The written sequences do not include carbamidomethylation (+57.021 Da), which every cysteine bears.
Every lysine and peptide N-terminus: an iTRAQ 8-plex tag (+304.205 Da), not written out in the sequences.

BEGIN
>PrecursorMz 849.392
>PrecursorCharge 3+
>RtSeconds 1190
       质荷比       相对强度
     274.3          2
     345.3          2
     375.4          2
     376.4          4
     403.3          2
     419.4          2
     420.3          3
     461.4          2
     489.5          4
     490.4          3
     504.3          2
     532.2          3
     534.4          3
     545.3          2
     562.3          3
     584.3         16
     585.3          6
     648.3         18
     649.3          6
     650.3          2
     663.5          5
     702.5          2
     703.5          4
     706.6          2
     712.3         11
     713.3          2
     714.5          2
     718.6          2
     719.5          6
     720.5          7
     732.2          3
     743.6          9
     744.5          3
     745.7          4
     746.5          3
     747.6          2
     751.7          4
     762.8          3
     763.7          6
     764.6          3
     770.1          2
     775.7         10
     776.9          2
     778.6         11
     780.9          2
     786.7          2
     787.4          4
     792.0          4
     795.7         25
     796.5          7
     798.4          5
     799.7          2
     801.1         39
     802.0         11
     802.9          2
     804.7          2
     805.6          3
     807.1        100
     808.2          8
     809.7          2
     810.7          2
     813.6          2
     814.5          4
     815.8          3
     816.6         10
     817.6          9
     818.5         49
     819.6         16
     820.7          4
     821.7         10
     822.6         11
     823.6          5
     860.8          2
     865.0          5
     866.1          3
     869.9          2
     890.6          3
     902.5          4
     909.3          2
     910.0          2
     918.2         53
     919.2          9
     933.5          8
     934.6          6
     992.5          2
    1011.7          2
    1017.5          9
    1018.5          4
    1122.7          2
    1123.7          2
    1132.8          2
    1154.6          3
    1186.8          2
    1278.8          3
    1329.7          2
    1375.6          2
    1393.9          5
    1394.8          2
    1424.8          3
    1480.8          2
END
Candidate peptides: none found

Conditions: The sample analysed here came from Rattus rattus. Enzyme used for proteolysis: trypsin. Fragmentation by CID; spectra measured on LTQ Orbitrap Velos. MS2 resolution: low (0.5 m/z tolerance).